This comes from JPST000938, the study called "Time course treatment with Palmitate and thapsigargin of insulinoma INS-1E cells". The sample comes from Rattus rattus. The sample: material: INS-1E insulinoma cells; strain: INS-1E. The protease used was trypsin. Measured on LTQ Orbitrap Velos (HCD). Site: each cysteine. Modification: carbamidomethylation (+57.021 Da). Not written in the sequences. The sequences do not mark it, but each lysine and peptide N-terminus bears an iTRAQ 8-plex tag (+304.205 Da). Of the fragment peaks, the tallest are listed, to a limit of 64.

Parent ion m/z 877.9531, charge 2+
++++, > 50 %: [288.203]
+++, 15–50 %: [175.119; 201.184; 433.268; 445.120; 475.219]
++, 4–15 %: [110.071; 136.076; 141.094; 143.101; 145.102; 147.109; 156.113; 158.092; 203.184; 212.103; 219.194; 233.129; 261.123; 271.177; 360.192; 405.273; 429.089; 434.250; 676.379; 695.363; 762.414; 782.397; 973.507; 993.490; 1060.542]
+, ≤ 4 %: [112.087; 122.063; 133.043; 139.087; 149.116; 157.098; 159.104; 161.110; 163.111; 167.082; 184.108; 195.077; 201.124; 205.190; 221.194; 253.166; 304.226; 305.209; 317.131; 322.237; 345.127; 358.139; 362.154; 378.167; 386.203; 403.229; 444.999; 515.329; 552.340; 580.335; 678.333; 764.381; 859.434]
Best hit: QFDSPNPYVDIR [almost certain, 99%]
Modifications: only the fixed ones | Formula: C72[13C]7H119N20[15N]O24 | Explained intensity: 65% | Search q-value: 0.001 | Source protein: Laccase domain containing 1 (Lacc1, A0ABK0LVZ9) | Neutral mass: 1753.892 Da | Residues the ladder does not order: P5-N6, P7-V9
Peak assignments:
mz,ion
112.087,imm(R-NH3)
136.076,imm(Y)
158.092,y1-NH3+
175.119,y1+
184.108,internal-PN-CO
212.103,internal-PN
233.129,internal-PY-CO
261.123,internal-PY
271.177,y2-NH3+
288.203,y2+
305.209,cleaved tag
360.192,internal-PYV
378.167,internal-YVD
386.203,y3-NH3+
403.229,y3+
405.273,a1+
433.268,b1+
475.219,internal-PYVD
552.340,a2+
580.335,b2+
678.333,b3-NH3+
695.363,b3+
762.414,y6+
764.381,b4-H2O+
782.397,b4+
859.434,y7-NH3+
973.507,y8+
993.490,b6+
1060.542,y9+